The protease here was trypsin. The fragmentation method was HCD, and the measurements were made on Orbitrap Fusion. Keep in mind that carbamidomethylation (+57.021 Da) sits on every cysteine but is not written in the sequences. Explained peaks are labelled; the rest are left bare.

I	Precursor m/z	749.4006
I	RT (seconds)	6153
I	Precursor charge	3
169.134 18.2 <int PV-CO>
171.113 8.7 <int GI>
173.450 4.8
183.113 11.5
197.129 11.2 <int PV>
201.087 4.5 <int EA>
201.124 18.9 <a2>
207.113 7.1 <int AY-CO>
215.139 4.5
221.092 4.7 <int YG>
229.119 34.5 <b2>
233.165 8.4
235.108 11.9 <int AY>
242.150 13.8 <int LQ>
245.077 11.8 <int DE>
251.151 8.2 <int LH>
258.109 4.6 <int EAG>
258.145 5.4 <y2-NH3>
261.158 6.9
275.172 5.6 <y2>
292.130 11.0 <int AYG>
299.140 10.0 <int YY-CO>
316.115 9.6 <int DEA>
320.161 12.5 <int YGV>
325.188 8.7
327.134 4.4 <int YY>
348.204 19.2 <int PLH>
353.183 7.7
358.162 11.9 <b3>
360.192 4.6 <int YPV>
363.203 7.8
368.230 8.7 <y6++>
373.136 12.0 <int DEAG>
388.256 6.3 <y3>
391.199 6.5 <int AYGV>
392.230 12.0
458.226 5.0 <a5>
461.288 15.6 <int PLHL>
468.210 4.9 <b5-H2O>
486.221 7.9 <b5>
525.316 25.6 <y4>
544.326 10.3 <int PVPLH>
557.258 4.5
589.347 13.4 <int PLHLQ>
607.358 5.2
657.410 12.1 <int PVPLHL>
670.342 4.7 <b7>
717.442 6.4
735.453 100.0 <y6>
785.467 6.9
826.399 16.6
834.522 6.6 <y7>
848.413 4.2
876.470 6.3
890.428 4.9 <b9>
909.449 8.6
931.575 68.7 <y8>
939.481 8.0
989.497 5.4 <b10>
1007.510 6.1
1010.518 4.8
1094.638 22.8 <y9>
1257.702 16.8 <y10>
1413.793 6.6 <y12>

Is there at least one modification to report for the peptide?
Negative.

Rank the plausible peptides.
LDEAGIAYGVYYPVPLHLQK
P(correct): 0.99

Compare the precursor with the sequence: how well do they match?
Calculation gives m/z 749.4000, hence an error of +0.7 ppm.

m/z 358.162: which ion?
At m/z 358.162: b3, corresponding to the first 3 residues (LDE), charge 1+.

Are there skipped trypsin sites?
Count: 0.